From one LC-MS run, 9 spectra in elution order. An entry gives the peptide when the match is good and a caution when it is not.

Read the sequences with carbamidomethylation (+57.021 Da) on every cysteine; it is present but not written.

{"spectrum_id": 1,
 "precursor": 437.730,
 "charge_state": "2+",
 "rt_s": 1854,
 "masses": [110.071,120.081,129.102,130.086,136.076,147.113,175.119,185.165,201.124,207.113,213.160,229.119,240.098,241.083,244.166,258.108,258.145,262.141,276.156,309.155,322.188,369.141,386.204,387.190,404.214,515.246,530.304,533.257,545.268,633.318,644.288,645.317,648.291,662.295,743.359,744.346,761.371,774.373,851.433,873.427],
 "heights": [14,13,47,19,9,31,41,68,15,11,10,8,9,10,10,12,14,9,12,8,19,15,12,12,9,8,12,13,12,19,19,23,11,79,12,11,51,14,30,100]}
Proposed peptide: LVEEQEK (secure)
Ion assignments: 129.102 -> y1-H2O, 130.086 -> y1-NH3, 147.113 -> y1, 185.165 -> a2, 201.124 -> internal VE-CO, 213.160 -> b2, 229.119 -> internal VE, 240.098 -> internal EQ-H2O, 258.108 -> internal EQ, 258.145 -> y2-H2O, 276.156 -> y2, 386.204 -> y3-H2O, 387.190 -> y3-NH3, 404.214 -> y3, 515.246 -> y4-H2O, 533.257 -> y4, 644.288 -> y5-H2O, 662.295 -> y5, 743.359 -> y6-H2O, 744.346 -> y6-NH3, 761.371 -> y6

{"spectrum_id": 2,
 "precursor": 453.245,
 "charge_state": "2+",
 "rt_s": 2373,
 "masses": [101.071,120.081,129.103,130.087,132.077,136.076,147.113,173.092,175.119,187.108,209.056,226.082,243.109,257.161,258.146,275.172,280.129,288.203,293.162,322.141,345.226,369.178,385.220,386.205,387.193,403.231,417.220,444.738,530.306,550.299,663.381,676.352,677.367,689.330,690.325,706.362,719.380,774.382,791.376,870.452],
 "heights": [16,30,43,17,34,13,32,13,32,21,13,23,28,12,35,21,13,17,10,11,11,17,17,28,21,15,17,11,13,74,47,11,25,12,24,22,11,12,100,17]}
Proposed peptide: NQLFQQK (probable)
Ion assignments: 101.071 -> imm(Q), 120.081 -> imm(F), 129.103 -> y1-H2O, 130.087 -> y1-NH3, 147.113 -> y1, 226.082 -> b2-NH3, 243.109 -> b2, 257.161 -> y2-H2O, 258.146 -> y2-NH3, 275.172 -> y2, 385.220 -> y3-H2O, 386.205 -> y3-NH3, 403.231 -> y3, 550.299 -> y4, 663.381 -> y5

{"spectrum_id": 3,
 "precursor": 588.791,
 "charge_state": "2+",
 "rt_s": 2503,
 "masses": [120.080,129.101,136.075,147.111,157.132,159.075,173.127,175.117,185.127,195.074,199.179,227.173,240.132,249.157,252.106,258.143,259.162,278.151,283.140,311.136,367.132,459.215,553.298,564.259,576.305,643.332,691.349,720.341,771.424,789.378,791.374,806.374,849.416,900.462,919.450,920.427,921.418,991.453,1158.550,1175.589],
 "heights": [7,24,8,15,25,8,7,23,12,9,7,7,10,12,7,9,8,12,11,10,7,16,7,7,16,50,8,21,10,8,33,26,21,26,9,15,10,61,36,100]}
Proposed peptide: KEQEKEEEK (uncertain)
Ion assignments: 129.101 -> y1-H2O, 147.111 -> y1, 240.132 -> b2-H2O, 258.143 -> b2, 643.332 -> b5, 791.374 -> y6

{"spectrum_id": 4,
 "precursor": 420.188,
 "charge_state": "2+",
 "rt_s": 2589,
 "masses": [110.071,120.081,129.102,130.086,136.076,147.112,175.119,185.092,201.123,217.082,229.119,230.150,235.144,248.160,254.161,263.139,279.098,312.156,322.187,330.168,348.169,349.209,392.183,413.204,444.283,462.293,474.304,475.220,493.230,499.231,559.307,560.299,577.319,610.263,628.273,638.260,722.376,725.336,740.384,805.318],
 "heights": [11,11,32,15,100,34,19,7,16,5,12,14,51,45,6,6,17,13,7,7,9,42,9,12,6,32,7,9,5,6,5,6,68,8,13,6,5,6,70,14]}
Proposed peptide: unknown

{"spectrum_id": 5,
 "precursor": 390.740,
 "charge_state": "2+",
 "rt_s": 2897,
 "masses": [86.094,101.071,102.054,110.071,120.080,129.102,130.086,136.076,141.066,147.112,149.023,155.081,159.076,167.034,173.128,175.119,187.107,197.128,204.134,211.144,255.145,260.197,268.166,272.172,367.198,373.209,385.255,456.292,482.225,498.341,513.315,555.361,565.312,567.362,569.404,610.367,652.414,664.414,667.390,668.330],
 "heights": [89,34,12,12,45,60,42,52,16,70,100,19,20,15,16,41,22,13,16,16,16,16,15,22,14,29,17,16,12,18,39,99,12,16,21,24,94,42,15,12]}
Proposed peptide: LGPGPLAR (probable)
Ion assignments: 86.094 -> imm(L/I), 175.119 -> y1, 268.166 -> b3, 456.292 -> y4, 513.315 -> y5, 610.367 -> y6, 667.390 -> y7

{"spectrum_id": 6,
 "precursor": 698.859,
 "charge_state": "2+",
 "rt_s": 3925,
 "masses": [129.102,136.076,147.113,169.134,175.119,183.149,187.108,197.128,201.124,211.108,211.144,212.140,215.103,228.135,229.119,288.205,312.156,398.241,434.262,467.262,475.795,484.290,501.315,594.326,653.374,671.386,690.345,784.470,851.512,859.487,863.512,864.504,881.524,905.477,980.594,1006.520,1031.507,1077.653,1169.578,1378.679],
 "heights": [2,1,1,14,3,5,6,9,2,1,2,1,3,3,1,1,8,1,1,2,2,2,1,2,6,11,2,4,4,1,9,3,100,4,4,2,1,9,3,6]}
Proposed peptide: no confident match

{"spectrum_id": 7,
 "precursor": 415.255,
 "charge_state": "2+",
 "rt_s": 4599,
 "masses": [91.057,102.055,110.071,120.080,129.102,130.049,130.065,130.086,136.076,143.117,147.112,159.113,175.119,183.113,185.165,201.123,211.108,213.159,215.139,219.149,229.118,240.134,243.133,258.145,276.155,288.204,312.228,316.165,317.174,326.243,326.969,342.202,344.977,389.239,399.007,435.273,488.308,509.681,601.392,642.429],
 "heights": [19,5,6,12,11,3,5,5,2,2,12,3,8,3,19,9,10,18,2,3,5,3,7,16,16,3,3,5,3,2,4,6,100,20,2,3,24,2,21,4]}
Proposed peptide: [Acetyl]-SVIVIEK (probable)
Ion assignments: 102.055 -> a1, 129.102 -> y1-H2O, 130.049 -> b1, 130.086 -> y1-NH3, 147.112 -> y1, 201.123 -> a2, 211.108 -> b2-H2O, 229.118 -> b2, 258.145 -> y2-H2O, 276.155 -> y2, 312.228 -> internal VIV, 326.243 -> internal IVI, 342.202 -> b3, 389.239 -> y3, 488.308 -> y4, 601.392 -> y5

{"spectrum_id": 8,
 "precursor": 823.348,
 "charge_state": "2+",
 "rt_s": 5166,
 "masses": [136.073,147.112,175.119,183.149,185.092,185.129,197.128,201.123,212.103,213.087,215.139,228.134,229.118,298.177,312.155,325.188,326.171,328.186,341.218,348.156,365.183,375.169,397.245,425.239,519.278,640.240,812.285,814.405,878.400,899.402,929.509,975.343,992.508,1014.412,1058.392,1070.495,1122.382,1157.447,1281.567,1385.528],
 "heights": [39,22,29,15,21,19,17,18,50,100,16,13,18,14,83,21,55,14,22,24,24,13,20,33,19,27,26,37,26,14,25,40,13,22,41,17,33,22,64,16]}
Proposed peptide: no reliable match

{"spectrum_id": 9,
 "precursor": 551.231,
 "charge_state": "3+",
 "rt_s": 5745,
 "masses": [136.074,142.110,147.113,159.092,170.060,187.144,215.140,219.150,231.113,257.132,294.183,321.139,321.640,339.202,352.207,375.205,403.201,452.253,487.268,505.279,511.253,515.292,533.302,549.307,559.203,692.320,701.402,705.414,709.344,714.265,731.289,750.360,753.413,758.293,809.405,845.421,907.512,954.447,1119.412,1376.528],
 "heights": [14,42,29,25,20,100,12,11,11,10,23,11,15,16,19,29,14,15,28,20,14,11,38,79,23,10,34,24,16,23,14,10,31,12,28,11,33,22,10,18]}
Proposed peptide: none found

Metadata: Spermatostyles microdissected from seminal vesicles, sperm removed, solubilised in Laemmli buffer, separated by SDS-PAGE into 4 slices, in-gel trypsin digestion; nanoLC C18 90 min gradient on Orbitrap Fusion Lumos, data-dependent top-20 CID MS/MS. Conditions of this sample: organism: Cuerna striata; material: spermatostyles (pooled from several males); extract: SDS-PAGE gel slice, in-gel tryptic digest; fraction: gel slice 2. Cleaved with trypsin. MS/MS acquired on Orbitrap Fusion Lumos.